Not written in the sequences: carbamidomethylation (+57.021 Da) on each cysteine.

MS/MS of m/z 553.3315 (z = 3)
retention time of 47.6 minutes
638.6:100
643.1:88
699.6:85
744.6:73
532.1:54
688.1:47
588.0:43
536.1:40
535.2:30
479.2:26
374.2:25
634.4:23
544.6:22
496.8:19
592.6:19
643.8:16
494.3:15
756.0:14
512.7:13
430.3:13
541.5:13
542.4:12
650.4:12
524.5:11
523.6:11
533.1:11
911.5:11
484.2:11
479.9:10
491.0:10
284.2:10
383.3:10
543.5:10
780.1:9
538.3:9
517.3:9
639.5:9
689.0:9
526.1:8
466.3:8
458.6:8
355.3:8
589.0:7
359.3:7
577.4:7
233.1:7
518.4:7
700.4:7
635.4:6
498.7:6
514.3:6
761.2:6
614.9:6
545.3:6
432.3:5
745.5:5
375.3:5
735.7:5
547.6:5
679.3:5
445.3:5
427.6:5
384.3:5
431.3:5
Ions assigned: 359.3 -> y3; 430.3 -> y4; 577.4 -> y5; 634.4 -> y6; 588.0 -> y12 2+; 638.6 -> y13 2+; 688.1 -> y14 2+; 744.6 -> y15 2+; 496.8 -> y15 3+; 780.1 -> y16 2+; 284.2 -> b3; 383.3 -> b4; 484.2 -> b5; 911.5 -> b10; 614.9 -> b13 2+; 650.4 -> b14 2+; 466.3 -> b5-H2O; 541.5 -> b6 or b12 2+; 431.3 -> y4 13C; 635.4 -> y6 13C
Candidates, best first: {"VALVTGANKGIGFAIAR": "secure"}
PTMs: none | Elemental formula: C75H128N22O20 | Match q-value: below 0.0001 | Order not shown by the fragments: G6-G10, I15-R17

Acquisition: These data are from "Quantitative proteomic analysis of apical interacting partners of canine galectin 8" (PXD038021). The sample comes from Canis lupus familiaris. The digesting enzyme was trypsin. Recorded with CID fragmentation (instrument: LTQ Orbitrap Elite). The fragment scans are low resolution (about ±0.5 m/z).